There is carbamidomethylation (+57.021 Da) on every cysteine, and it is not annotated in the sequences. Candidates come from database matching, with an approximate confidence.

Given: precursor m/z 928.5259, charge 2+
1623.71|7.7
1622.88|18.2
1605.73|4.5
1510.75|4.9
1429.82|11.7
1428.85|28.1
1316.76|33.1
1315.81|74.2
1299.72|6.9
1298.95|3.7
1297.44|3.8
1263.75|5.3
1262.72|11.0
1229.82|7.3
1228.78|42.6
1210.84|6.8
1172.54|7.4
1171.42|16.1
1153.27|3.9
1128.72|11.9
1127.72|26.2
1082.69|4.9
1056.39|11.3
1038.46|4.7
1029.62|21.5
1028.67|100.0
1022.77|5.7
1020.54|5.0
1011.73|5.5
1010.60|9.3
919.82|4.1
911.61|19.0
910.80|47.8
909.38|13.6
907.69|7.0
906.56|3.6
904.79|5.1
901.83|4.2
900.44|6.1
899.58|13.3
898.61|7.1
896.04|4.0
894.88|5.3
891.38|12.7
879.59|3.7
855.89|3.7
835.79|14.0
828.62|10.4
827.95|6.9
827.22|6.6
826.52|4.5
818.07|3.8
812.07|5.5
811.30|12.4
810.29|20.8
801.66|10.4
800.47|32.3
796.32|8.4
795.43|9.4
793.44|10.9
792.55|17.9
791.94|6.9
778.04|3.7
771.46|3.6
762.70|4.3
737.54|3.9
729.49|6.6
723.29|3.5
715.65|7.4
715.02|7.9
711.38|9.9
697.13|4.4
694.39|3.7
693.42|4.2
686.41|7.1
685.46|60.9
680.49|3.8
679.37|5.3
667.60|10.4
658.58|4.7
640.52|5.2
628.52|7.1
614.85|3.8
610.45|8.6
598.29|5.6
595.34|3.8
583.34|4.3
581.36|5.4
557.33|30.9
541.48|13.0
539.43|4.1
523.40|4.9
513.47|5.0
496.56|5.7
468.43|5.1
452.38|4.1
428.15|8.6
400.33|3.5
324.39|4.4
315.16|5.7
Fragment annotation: 557.33 y5+; 685.46 y6+ +K; 800.47 y7+ +D; 1028.67 y9+ +VE; 1127.72 y10+ +V; 1228.78 y11+ +T; 1315.81 y12+ +S; 1428.85 y13+ +L; 715.02 y13++; 835.79 y15++ +QI; 315.16 b3+ +GEQ; 428.15 b4+ +I; 541.48 b5+ +L; 628.52 b6+ +S; 729.49 b7+ +T; 828.62 b8+ +V; 1056.39 b10+ +VE; 1171.42 b11+ +D; 1299.72 b12+ +K; 1622.88 b15+ +PLL; 539.43 y5-H2O+; 667.60 y6-H2O+; 1010.60 y9-H2O+; 1210.84 y11-H2O+; 523.40 b5-H2O+; 610.45 b6-H2O+; 711.38 b7-H2O+; 810.29 b8-H2O+; 909.38 b9-H2O+; 1038.46 b10-H2O+; 400.33 a4+; 899.58 a9+; 686.41 y6+ 13C; 801.66 y7+ 13C; 811.30 b8-H2O+ 13C; 1029.62 y9+ 13C; 1128.72 y10+ 13C; 1172.54 b11+ 13C; 1229.82 y11+ 13C; 1316.76 y12+ 13C; 1429.82 y13+ 13C; 1623.71 b15+ 13C
Ranking:
1) GEQILSTVVEDKPLLSK 99%
Formula: C82H142N20O28; Calculated monoisotopic mass: 1855.0302 Da; Error: +3.8 ppm; Share of listed intensity explained: 67%; Bond coverage: 11 of 16; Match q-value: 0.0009; Residues whose order the peaks leave open: G1-E2, V9-E10, P13-L15, S16-K17

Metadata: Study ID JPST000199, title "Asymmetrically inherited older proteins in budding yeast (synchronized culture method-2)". Sample from Saccharomyces cerevisiae. Sample conditions: run type: fraction series; material: mother cells; time: one synchronized cell cycle from virgin G1 cells; fraction: 4. Digestion protease: trypsin. Tandem mass spectra were obtained on LTQ Orbitrap. Fragment tolerance: 0.5 m/z.